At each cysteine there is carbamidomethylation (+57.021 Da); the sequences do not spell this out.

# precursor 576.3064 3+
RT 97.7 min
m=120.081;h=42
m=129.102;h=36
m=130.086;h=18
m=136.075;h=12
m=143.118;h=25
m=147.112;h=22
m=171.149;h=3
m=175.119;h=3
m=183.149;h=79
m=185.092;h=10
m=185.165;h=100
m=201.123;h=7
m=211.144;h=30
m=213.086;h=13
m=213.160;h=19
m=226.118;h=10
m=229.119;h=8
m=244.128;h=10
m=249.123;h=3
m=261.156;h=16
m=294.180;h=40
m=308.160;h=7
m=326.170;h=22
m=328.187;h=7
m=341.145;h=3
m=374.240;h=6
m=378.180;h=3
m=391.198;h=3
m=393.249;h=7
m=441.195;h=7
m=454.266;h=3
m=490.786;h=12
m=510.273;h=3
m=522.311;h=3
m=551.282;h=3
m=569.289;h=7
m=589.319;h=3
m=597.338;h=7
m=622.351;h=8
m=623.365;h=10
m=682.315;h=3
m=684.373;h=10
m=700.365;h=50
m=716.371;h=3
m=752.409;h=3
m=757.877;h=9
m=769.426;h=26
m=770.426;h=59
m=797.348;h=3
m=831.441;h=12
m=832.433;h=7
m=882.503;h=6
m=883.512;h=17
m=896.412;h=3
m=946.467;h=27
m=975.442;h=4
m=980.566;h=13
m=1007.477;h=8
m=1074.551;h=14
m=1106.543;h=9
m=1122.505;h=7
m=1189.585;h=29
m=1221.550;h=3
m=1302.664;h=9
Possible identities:
1. VIDPLDKDFSGFVFK (firm)
Mods: none
Calculated mass: 1725.8978 Da
Error: -0.2 ppm
Matched intensity: 68%
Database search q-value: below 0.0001
Order taken from the database: V1-I2, G11-F12
Peak annotations: y1 (147.112), y2 (294.180), y3 (393.249), y5 (597.338), y6 (684.373), y7 (831.441), y8 (946.467), y9 (1074.551), y10 (1189.585), y11 (1302.664), y12 2+ (700.365), y13 2+ (757.877), b2 (213.160), b3 (328.187), y1-H2O (129.102), y1-NH3 (130.086), a2 (185.165), int(PL-CO) (183.149), int(DP-CO) (185.092), int(ID-CO) (201.123), int(PL) (211.144), int(DP) (213.086), int(ID) (229.119), int(DK) (244.128), int(IDP) (326.170), int(KDF) (391.198), int(DPLD) (441.195), int(PLDK) (454.266), int(PLDKD) (569.289), immonium F (120.081)

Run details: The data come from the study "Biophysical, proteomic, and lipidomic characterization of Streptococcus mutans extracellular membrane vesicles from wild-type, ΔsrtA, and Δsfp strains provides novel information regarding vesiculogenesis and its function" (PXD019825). Sample from Streptococcus mutans serotype C. Sample details: material: cytoplasmic membrane; medium: Terleckyj defined medium; genotype: sfp deletion. Proteins were cut into peptides with trypsin. Mass spectrometer: Q Exactive HF.